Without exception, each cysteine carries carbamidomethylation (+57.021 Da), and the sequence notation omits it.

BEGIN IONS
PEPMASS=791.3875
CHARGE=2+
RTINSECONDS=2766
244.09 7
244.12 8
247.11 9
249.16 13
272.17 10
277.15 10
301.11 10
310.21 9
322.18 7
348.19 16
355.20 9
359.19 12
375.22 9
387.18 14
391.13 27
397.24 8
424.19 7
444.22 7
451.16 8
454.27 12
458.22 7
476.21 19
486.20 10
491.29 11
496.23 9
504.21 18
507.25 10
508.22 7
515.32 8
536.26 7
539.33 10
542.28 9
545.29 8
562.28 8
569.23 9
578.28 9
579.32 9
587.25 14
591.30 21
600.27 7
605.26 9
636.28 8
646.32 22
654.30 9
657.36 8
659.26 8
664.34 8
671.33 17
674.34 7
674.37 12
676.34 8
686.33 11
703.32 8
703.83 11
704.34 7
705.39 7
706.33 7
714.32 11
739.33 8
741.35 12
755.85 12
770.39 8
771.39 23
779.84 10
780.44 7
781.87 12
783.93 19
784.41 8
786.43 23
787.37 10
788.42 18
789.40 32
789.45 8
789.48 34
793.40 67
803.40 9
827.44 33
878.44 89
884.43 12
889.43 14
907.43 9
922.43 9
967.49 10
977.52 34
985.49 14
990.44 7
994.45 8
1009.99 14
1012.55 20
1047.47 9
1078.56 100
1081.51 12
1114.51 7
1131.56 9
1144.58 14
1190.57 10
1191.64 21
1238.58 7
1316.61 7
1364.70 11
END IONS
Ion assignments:
ion	m/z
y3	375.22
y5	591.30
y8	878.44
y9	977.52
y10	1078.56
y11	1191.64
b4	391.13
b5	504.21
b6	605.26
b5-H2O	486.20
b6-H2O	587.25
b7-H2O	686.33
a5	476.21
What it could be:
- SMGDITVSSISEVEK (0.90)
Mods: none; Calculated mass: 1580.7604 Da; Explained intensity: 27%; Cleavages seen: 6 of 14; Measured neutral mass: 1580.760 Da

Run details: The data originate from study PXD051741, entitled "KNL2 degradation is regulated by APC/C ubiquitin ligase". Species: Arabidopsis thaliana. Recorded for this sample: extract: IgG bead affinity purification, in-gel tryptic digest. Protein cleavage by trypsin. Instrument used: maXis.